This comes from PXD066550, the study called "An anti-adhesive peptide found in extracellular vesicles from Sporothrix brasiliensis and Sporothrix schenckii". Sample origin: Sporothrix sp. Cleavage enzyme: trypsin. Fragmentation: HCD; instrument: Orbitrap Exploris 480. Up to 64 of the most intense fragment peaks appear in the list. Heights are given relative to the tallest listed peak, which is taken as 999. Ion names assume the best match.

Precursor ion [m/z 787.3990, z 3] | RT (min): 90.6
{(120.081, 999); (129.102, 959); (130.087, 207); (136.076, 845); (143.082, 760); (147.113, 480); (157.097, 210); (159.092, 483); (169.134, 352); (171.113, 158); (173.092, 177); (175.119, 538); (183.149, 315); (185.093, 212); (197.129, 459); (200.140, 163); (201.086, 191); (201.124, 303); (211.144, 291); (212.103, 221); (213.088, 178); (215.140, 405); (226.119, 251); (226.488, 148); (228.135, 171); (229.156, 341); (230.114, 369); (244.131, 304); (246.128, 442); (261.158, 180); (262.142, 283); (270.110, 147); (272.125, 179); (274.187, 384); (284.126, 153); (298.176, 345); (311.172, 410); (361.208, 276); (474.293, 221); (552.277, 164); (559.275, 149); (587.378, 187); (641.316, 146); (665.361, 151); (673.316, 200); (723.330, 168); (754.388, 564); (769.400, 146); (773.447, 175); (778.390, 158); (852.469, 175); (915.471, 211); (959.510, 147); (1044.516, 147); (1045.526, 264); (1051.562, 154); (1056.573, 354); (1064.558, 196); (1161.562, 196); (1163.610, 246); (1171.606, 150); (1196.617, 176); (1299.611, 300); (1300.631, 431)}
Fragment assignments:
147.113 → y1
262.142 → y2
361.208 → y3
474.293 → y4
587.378 → y5
773.447 → y6
959.510 → y8
1056.573 → y9
1171.606 → y10
1300.631 → y11
143.082 → b2
272.125 → b3
129.102 → y1-H2O
130.087 → y1-NH3
244.131 → a3
284.126 → internal PDA
120.081 → F immonium
159.092 → W immonium
Best hit: AAESALNQFKEDPDAWLIVDK, 0.99
Mods: none | Chemical formula: C106H162N26O35 | Monoisotopic mass: 2359.1696 Da | Cleavages seen: 12 of 20 | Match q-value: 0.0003 | Protein match: Karyopherin transporter (CRM1, A0ABP0C9X3) | Residues: 25-45 | Residues the ladder does not order: S4-K10, D14-A15